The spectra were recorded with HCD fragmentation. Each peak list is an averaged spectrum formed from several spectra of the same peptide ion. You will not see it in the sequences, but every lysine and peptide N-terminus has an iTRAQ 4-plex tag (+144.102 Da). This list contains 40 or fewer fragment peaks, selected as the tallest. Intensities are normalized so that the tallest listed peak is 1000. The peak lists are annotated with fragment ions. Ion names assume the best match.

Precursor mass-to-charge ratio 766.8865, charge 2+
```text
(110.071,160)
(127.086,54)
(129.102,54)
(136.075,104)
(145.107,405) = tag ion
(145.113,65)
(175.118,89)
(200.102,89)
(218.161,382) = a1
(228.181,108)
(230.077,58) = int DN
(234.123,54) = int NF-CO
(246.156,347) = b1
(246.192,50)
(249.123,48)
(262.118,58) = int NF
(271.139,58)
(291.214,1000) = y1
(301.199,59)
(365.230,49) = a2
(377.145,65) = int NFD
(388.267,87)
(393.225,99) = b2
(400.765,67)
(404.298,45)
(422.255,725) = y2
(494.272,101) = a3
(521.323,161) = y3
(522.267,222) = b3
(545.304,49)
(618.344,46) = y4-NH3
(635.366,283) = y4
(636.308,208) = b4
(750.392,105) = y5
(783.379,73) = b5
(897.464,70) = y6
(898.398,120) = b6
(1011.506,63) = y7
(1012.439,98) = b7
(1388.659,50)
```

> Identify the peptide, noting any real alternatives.
TFENFDNVMK
Posterior probability: 0.99

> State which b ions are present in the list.
b1, b2, b3, b4, b5, b6 and b7.

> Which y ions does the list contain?
y1, y2, y3, y4, y5, y6 and y7.